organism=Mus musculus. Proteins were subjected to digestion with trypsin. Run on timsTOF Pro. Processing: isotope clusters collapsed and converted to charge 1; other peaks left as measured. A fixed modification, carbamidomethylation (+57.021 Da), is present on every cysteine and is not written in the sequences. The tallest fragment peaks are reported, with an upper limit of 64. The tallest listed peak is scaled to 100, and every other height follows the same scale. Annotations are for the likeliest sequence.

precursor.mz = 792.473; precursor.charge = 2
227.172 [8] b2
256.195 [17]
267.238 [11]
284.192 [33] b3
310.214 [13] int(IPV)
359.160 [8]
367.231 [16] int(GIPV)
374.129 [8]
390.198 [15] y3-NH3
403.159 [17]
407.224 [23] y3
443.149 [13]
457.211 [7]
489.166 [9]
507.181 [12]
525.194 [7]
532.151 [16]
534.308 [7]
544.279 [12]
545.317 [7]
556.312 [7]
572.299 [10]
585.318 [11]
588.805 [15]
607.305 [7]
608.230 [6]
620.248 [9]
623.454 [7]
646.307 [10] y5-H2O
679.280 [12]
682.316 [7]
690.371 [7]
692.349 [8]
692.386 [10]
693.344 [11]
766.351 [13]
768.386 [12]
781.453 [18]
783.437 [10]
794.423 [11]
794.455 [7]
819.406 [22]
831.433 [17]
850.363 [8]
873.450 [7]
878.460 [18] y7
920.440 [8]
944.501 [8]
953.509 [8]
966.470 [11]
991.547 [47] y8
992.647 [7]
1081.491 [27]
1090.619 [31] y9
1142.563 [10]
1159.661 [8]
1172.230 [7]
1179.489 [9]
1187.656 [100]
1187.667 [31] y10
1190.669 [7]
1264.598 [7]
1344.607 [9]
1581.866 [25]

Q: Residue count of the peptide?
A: Length: 14 residues.

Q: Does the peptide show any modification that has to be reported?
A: Nope.

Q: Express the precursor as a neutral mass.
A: 1582.931 Da, obtained as 2 × (m/z − 1.00728).

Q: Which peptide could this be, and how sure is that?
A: ILGIPVIITEQYPK - 0.99

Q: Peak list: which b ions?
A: b2 and b3.

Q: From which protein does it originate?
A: Isochorismatase domain-containing protein 1 (Isoc1, Q91V64), residues 148 to 161.

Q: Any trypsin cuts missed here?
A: No site was missed.

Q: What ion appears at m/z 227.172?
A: The signal at m/z 227.172 is annotated b2: the first 2 residues (IL), charge 1+.